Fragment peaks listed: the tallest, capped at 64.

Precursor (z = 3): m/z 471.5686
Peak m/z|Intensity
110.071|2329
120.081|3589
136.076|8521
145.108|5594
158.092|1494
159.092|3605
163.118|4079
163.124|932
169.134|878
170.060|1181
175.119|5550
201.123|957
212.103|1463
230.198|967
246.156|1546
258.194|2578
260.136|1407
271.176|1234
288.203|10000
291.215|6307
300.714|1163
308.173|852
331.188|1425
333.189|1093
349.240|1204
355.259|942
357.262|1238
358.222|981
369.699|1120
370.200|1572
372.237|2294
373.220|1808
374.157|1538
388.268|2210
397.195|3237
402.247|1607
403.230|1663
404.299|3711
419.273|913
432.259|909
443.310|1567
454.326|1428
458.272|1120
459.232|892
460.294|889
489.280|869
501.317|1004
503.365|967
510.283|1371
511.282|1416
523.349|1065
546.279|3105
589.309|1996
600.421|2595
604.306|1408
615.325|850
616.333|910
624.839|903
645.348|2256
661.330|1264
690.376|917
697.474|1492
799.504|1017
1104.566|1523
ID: [iTRAQ4plex]-TSVGDGYWDLR
Certainty: confident, 99%
Other candidates: none found
Backbone bonds with an ion: 10 of 10; From protein: Diacylglycerol O-acyltransferase 1 (Dgat1, Q9Z2A7); Location: 66-76; Taxon: Mus musculus
Identified fragments: Imm-Y (136.076), intact tag (145.108), y(1)-NH3 (158.092), Imm-W (159.092), y(1) (175.119), b(1) (246.156), y(2)-NH3 (271.176), y(2) (288.203), b(2) (333.189), y(3) (403.230), b(3) (432.259), b(4) (489.280), y(4) (589.309), b(5) (604.306), b(6) (661.330)

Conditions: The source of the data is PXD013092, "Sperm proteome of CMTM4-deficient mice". Organism of origin: Mus musculus. The peptides come from proteins digested with trypsin. Spectrometer: Q Exactive.